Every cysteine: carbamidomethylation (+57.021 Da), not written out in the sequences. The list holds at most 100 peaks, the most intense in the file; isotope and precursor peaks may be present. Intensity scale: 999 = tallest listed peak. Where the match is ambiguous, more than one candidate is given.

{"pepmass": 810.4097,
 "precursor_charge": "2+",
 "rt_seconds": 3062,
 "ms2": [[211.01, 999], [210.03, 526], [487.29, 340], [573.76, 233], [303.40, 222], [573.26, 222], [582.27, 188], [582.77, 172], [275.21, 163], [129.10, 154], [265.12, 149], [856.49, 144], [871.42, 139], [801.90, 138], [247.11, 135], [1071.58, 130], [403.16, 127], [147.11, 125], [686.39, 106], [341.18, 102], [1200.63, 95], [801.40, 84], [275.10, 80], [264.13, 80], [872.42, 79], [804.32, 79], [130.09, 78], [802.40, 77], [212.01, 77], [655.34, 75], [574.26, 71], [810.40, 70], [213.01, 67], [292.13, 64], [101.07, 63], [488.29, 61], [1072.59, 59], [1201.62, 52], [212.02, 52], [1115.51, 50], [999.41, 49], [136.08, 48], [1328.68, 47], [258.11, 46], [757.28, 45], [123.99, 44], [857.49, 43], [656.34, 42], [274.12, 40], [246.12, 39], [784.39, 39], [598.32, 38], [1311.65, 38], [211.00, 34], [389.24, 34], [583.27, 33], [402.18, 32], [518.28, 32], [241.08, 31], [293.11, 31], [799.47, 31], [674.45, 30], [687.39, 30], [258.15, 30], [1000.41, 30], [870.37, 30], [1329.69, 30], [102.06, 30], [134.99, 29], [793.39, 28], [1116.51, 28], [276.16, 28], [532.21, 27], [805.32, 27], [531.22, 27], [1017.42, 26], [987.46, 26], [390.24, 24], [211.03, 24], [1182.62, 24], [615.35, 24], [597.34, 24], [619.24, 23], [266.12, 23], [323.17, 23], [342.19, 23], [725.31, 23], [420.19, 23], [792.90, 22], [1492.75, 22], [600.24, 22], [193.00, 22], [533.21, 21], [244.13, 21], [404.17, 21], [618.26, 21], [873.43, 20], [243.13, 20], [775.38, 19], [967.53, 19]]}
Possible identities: {"QYQESQGLAQPDKK": 0.99}
Precursor mass error: +6.0 ppm
Explained intensity: 43%
Bond coverage: 11 of 13
Organism: Drosophila melanogaster
Stretches of unproven order: Q1-Y2, S5-Q6
Matched peaks: 487.29 = y4; 275.21 = y2; 129.10 = y1-18; 856.49 = y8; 801.90 = parent-17^2+; 1071.58 = y10; 403.16 = b3-17; 147.11 = y1; 686.39 = y6; 341.18 = internal PDK; 1200.63 = y11; 801.40 = parent-18^2+; 275.10 = b2-17; 264.13 = a2; 804.32 = b7-17; 130.09 = y1-17; 802.40 = parent-17^2+ iso1; 810.40 = parent^2+; 292.13 = b2; 101.07 = a1; 488.29 = y4 iso1; 1072.59 = y10 iso1; 1201.62 = y11 iso1; 1115.51 = b10-18; 136.08 = imm Y; 1328.68 = y12; 857.49 = y8 iso1; 274.12 = b2-18; 598.32 = y5-17; 1311.65 = y12-17; 402.18 = b3-18; 799.47 = y7; 687.39 = y6 iso1; 1329.69 = y12 iso1; 102.06 = imm E; 1116.51 = b10-18 iso1; 532.21 = b4-17; 805.32 = b7-17 iso1; 531.22 = b4-18; 987.46 = b9-18; 390.24 = y3; 1182.62 = y11-18; 615.35 = y5; 597.34 = y5-18; 619.24 = b5-17; 342.19 = internal PDK iso1; 420.19 = b3; 404.17 = b3-17 iso1; 618.26 = b5-18; 967.53 = y9-17

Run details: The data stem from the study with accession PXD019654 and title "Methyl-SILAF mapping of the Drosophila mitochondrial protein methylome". This one is from Drosophila melanogaster. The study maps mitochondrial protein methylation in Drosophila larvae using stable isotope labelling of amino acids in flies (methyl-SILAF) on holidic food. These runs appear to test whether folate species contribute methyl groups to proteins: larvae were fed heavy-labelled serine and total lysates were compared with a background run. Proteolysis was carried out with trypsin. The experiment used HCD for fragmentation.